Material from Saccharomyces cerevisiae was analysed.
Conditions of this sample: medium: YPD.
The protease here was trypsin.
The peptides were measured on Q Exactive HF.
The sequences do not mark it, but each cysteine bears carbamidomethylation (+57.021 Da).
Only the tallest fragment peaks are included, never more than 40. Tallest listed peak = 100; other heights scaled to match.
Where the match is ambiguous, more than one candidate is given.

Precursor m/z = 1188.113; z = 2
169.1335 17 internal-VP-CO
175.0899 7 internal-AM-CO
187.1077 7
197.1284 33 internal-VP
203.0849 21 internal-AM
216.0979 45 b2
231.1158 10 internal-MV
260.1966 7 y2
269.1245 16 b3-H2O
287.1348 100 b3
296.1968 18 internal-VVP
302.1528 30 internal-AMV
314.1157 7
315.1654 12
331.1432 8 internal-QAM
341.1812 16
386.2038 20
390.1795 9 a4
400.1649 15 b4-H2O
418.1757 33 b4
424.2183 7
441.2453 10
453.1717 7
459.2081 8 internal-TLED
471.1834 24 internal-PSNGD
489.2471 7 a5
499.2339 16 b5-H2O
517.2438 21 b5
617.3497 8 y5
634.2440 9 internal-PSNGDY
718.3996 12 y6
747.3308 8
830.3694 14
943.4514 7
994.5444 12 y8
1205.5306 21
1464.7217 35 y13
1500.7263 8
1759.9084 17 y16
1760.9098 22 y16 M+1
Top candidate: SQAMVVPVVPSNGDYLTLEDIK
ID confidence: good, 90%
Calculated mass: 2374.2090 Da | Matched intensity: 79% | Bonds covered: 10 of 21 | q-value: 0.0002 | Source protein: Low specificity L-threonine aldolase (GLY1, P37303) | Location: 110-131 | Observed mass: 2374.211 Da | Stretches of unproven order: S1-Q2, P7-V9, P10-D14, Y15-L16, L18-D20, I21-K22